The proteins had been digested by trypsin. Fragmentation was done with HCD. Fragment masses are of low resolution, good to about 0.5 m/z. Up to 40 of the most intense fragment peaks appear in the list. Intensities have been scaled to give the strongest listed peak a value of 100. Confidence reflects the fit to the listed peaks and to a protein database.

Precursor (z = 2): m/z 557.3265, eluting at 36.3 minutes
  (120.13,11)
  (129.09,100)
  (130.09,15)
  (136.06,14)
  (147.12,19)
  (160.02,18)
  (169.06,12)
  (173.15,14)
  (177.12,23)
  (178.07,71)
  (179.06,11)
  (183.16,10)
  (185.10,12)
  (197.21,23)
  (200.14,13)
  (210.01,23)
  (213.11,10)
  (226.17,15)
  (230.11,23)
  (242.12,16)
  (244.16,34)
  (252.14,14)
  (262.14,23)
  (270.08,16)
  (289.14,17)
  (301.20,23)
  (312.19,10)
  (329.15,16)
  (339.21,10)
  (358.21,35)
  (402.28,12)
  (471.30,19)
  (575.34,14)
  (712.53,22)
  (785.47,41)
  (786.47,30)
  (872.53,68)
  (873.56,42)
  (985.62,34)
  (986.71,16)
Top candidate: KLC(cam)GAILGGPK
Chance of being right: 99%
Not ruled out: -
Formula: C49H88N14O13S; Calculated mass: 1112.6376 Da; Intensity explained: 48%; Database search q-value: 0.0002; Order taken from the database: G4-I6
Matched peaks: 147.12 -> y1, 244.16 -> y2, 301.20 -> y3, 358.21 -> y4, 471.30 -> y5, 712.53 -> y8, 872.53 -> y9, 985.62 -> y10, 242.12 -> b2, 402.28 -> b3, 129.09 -> y1-H2O, 226.17 -> y2-H2O, 873.56 -> y9+i, 986.71 -> y10+i